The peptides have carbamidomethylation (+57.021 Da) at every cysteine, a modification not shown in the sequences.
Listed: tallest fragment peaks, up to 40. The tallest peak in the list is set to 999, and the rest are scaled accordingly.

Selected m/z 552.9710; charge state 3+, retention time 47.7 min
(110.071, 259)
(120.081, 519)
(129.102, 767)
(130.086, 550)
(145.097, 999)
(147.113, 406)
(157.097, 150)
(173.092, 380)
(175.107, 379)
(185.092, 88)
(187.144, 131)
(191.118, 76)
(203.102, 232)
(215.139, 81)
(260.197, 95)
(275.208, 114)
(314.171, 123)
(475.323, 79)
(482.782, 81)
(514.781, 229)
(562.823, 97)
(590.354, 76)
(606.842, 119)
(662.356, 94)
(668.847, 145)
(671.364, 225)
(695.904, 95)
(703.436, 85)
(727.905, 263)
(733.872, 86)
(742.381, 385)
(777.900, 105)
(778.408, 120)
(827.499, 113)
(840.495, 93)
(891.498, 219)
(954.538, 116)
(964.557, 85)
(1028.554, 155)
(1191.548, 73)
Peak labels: 147.113 y1, 260.197 y2, 891.498 y8, 1028.554 y9, 514.781 y9^2+, 606.842 y11^2+, 671.364 y12^2+, 727.905 y13^2+, 203.102 b2, 129.102 y1-18, 130.086 y1-17, 827.499 y8-64, 964.557 y9-64, 482.782 y9-64^2+, 662.356 y12-18^2+, 695.904 y13-64^2+, 185.092 b2-18, 175.107 a2, 314.171 int(IEA), 110.071 Imm-H
Shortlist:
1. TTIEAIHGLM[Oxidation]SQVIK, 99%
Mods: oxidation on M10
Bonds covered: 7 of 14
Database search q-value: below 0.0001
Precursor neutral mass: 1655.891 Da
Residues the ladder does not order: A5-I6, G8-V13

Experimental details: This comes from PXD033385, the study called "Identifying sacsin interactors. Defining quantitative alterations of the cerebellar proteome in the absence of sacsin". The study covers Homo sapiens and Mus musculus. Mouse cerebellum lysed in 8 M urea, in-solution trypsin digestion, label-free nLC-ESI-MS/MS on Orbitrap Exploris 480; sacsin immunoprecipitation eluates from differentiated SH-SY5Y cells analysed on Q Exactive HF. The sample: strain: C57BL/6; material: cerebellum; genotype: Sacs knockout; extract: whole tissue lysate (8 M urea); method: Orbitrap Exploris 480. Proteins were cut into peptides with trypsin. The spectra were recorded with HCD fragmentation.